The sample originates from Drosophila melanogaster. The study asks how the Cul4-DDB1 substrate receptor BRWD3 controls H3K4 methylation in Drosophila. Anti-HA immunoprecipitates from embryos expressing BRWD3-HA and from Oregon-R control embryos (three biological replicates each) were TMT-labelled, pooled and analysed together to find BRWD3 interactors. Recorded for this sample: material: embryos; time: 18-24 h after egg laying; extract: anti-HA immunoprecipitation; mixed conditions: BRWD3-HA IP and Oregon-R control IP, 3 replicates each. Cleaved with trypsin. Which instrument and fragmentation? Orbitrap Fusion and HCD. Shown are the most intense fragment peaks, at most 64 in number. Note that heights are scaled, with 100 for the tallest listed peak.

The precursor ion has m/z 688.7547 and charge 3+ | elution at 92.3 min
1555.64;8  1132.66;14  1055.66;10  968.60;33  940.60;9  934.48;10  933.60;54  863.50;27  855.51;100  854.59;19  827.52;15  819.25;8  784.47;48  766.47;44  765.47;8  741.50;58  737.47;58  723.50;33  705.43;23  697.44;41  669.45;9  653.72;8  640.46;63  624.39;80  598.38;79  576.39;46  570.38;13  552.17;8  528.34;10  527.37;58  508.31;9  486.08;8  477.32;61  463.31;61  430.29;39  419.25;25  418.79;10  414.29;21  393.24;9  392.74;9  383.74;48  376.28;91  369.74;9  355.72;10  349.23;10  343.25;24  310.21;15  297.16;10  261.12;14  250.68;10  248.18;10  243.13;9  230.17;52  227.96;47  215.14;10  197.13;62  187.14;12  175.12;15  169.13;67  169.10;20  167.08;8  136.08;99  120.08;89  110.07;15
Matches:
#1 (tmt)-LSPAVSAIYPVLFTK(tmt) (confidence 99%)
Modifications: a TMT 6/10/11-plex tag on the N-terminus and a TMT 6/10/11-plex tag on K15
Elemental formula: C94[13C]8H164N18[15N]2O24
Theoretical neutral mass: 2063.2436 Da
Matched intensity: 61%
Bonds covered: 12 of 14
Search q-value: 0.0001
Organism: Drosophila melanogaster
Neutral mass: 2063.242 Da
Order not shown by the fragments: P3-A4, P10-V11
Ion assignments:
120.08 F immonium
136.08 Y immonium
169.10 int(PA)
169.13 int(PV-CO)
197.13 int(PV)
230.17 cleaved tag
261.12 int(YP)
310.21 int(PVL)
343.25 b1
376.28 y1
430.29 b2
477.32 y2
570.38 a4
598.38 b4
624.39 y3
669.45 a5
697.44 b5
737.47 y4
766.47 b6-H2O
784.47 b6
827.52 a7
855.51 b7
933.60 y6
940.60 a8
968.60 b8